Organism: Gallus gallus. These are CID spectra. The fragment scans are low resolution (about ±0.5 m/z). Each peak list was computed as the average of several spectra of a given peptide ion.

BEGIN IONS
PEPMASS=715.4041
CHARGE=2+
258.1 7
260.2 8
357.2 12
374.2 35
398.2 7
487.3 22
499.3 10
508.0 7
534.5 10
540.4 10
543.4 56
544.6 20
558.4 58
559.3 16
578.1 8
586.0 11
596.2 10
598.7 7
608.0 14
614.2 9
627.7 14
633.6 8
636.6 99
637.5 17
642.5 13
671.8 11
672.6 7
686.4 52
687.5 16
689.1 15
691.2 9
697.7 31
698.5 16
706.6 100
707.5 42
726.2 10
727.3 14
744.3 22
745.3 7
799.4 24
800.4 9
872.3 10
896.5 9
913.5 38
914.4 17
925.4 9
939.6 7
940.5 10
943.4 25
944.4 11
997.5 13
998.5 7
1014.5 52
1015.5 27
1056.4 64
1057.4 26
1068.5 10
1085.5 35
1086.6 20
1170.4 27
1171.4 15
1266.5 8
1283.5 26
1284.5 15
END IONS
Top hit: SAGEATNLKAINIK
Posterior probability: 99%
Modified residues: none; Calculated monoisotopic mass: 1428.7936 Da; Intensity explained: 81%; From protein: Vitellogenin-2 (VTG2, P02845); Protein's organism: Gallus gallus; Residues whose order the peaks leave open: none
Peak labels: y2 260.2, y3-17 357.2, y3 374.2, b5-18 398.2, y4 487.3, y9(2+) 508.0, y5-18 540.4, y10(2+) 543.4, y5 558.4, y5+i 559.3, y11-18(2+) 598.7, y11(2+) 608.0, b7-17 614.2, y12(2+) 636.6, b13(2+) 642.5, y13(2+) 671.8, y6 686.4, y6+i 687.5, prec-18(2+) 706.6, b8-18 726.2, b8-17 727.3, b8 744.3, b8+i 745.3, y7 799.4, y7+i 800.4, b9 872.3, y8-17 896.5, y8 913.5, y8+i 914.4, b10-18 925.4, b10 943.4, b10+i 944.4, y9-17 997.5, y9-17+i 998.5, y9 1014.5, y9+i 1015.5, b11 1056.4, b11+i 1057.4, y10-17 1068.5, y10 1085.5, y10+i 1086.6, b12 1170.4, b12+i 1171.4, b13-17 1266.5, b13 1283.5, b13+i 1284.5